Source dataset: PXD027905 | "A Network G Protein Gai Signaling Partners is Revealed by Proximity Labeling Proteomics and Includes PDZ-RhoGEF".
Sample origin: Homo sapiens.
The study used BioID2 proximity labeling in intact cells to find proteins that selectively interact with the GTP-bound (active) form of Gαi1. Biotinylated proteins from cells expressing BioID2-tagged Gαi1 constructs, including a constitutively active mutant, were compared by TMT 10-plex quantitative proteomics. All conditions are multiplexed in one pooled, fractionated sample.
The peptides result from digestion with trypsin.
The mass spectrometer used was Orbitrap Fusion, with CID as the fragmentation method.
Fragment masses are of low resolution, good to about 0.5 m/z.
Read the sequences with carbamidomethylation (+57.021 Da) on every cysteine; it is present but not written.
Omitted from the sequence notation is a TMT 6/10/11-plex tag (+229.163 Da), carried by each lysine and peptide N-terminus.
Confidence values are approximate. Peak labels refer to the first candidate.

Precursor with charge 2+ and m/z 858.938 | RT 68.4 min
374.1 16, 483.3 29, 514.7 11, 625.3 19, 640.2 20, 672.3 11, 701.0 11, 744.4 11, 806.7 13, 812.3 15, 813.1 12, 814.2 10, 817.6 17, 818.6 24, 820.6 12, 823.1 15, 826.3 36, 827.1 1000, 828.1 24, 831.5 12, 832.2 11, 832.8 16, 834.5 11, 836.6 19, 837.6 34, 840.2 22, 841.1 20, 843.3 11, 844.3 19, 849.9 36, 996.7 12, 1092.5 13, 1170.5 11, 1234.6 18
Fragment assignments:
y5 483.3
b12 1234.6
p-H2O(2+) 849.9
Suggested sequence: SGPPGPPGGPGM(ox)PPGGR
Posterior probability: 0.90
Lower-ranked matches: none found
Molecular formula: C71[13C]4H118N21[15N]O22S
Theoretical neutral mass: 1715.8616 Da
Explained intensity: 5%
Backbone bonds with an ion: 1 of 16
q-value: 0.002
Organism: Homo sapiens
Stretches of unproven order: S1-M12, P13-R17